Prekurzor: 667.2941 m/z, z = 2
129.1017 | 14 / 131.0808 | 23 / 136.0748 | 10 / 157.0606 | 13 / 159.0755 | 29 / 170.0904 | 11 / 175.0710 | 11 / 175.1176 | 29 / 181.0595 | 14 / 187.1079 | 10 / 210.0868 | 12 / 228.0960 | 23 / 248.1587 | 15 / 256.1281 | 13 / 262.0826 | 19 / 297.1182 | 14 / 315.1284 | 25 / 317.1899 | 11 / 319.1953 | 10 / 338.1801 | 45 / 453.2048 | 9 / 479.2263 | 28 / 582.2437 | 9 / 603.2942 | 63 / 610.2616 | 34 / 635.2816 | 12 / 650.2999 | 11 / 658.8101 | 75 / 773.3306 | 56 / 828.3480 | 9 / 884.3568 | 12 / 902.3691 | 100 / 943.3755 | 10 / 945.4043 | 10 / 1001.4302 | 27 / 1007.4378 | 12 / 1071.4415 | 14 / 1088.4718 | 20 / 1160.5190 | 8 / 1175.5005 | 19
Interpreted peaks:
m/z 248.1587: y2 +TK
m/z 319.1953: y3 +A
m/z 479.2263: y4 +C[+57.0215]
m/z 610.2616: y5 +M
m/z 773.3306: y6 +Y
m/z 902.3691: y7 +E
m/z 1001.4302: y8 +V
m/z 1088.4718: y9 +S
m/z 1175.5005: y10 +S
m/z 159.0755: b2 +AS
m/z 129.1017: y1-H2O
m/z 884.3568: y7-H2O
m/z 1071.4415: y9-NH3
m/z 228.0960: b3-H2O
m/z 315.1284: b4-H2O
m/z 131.0808: a2
m/z 157.0606: int SS-H2O
m/z 175.0710: int SS
m/z 187.1079: int SV
m/z 136.0748: immonium Y
Candidate: ASSSVEYMC[+57.0215]ATK (0.99)
Mods: carbamidomethylation on C9 | Molecular formula: C54H88N14O21S2 | Calculated monoisotopic mass: 1332.5690 Da | Error: +3.5 ppm | Bond coverage: 9 of 11 | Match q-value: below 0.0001 | Protein: Chondroitin proteoglycan 4 domain-containing protein (CELE_F18A1.7, Q19536) | Precursor neutral mass: 1332.574 Da

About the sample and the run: Sample from Caenorhabditis elegans. Digested with trypsin. Precursors were fragmented using HCD; instrument: Orbitrap Exploris 480.